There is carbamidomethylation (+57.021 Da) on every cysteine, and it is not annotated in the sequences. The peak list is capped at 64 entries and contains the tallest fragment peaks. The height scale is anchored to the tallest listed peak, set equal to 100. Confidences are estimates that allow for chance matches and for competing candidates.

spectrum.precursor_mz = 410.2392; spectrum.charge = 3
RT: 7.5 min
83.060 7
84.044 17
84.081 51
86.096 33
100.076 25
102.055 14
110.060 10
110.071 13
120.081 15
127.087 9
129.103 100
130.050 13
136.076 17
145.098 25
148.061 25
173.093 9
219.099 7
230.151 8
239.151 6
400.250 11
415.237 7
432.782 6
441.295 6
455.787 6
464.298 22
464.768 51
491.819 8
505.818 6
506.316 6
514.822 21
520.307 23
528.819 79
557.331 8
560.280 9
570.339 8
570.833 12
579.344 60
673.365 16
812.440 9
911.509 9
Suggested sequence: ATKVRLGRAGAE
Match probability: 90%
Molecular formula: C51H93N19O16
Error: -7.3 ppm
Share of listed intensity explained: 64%
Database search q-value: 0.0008
Precursor neutral mass: 1227.696 Da
Residues the ladder does not order: G7-G10
Identified fragments:
83.060 7 (none)
84.044 17 (immonium E-H2O)
84.081 51 (immonium K-NH3)
86.096 33 (immonium L/I)
100.076 25 (none)
102.055 14 (immonium E)
110.060 10 (none)
110.071 13 (none)
120.081 15 (none)
127.087 9 (none)
129.103 100 (none)
130.050 13 (y1-H2O)
136.076 17 (none)
145.098 25 (a2)
148.061 25 (y1)
173.093 9 (b2)
219.099 7 (y2)
230.151 8 (int TK)
239.151 6 (none)
400.250 11 (none)
415.237 7 (y8++)
432.782 6 (b8-H2O++)
441.295 6 (none)
455.787 6 (none)
464.298 22 (none)
464.768 51 (y9++)
491.819 8 (none)
505.818 6 (b10++)
506.316 6 (b10++ isotope)
514.822 21 (none)
520.307 23 (y10-NH3++)
528.819 79 (y10++)
557.331 8 (none)
560.280 9 (y6)
570.339 8 (y11-H2O++)
570.833 12 (y11-NH3++)
579.344 60 (y11++)
673.365 16 (y7)
812.440 9 (y8-NH3)
911.509 9 (y9-NH3)

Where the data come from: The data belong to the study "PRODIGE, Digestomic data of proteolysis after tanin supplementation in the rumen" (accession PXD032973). The sample under study is from Medicago x varia. The peptides were not produced by a protease digestion step.